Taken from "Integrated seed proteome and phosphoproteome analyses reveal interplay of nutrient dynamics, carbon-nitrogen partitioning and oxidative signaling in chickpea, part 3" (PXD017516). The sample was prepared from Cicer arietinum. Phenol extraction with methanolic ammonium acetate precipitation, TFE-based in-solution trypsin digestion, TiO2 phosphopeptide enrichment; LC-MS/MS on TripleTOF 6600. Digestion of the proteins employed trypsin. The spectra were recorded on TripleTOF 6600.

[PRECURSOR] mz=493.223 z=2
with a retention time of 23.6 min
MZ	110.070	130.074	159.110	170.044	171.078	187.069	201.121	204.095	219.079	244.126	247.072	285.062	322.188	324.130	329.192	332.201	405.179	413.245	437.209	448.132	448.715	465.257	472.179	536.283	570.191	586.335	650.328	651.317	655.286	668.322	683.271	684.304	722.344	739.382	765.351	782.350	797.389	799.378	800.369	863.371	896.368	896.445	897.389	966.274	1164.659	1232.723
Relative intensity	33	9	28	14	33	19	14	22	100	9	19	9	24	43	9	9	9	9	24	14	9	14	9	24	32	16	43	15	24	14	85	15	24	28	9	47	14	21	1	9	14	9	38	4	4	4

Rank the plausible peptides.
DMDAHLVNA
Certainty: highly likely, 95%
Close rivals: n/a

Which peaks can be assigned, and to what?
219.08 → a(2)
683.27 → b(6)
782.35 → b(7)
110.07 → imm(H)
570.19 → b(5)
437.21 → internal-DAHL
536.28 → y(5)-NH3
722.34 → y(7)-NH3
204.10 → y(2)
187.07 → y(2)-NH3
247.07 → b(2)
896.37 → b(8)

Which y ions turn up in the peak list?
y2.

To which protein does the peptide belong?
MLP-like protein 28 (LOC105852647, A0A1S3EEN6), residues 144 to 152 (not unique: other genes encoding it, 1).

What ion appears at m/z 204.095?
m/z 204.095 is y(2): the last 2 residues (NA), charge 1+.